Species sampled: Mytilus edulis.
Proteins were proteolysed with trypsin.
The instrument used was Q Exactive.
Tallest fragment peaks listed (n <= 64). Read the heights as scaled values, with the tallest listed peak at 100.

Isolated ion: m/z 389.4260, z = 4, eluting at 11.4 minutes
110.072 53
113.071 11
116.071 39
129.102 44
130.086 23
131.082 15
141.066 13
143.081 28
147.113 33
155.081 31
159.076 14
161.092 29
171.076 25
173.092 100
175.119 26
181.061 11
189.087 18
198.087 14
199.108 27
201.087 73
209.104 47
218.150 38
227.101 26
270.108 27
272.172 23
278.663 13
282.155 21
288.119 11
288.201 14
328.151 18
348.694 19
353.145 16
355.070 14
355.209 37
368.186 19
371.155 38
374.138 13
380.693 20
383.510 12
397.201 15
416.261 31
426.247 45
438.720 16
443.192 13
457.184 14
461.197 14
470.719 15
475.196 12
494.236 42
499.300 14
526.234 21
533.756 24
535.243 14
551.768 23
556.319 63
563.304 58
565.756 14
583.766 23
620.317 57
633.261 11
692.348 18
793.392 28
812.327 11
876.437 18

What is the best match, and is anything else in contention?
AESTPEM(ox)TEHAHAK (confidence 0.99)

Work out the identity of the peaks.
- a2, 173.09
- b2, 201.09
- y5, 563.30
- immonium H, 110.07
- int(HA), 209.10
- y4, 426.25
- y1-H2O, 129.10
- y2, 218.15
- b4-H2O, 371.16
- y3, 355.21
- y1, 147.11
- int(ST-CO), 161.09
- y7, 793.39
- int(TP), 199.11
- b3-H2O, 270.11
- int(PE), 227.10
- int(ST-H2O), 171.08
- y1-NH3, 130.09
- y10++, 583.77
- y10-CH4SO++, 551.77
- y5++, 282.16
- y9-H2O++, 526.23
- int(ST), 189.09
- y6, 692.35
- int(TPE), 328.15
- y8-CH4SO, 876.44
- y8-CH4SO++, 438.72
- y7++, 397.20
- y8++, 470.72
- y9++, 535.24
- int(PEM(ox)), 374.14
- b3, 288.12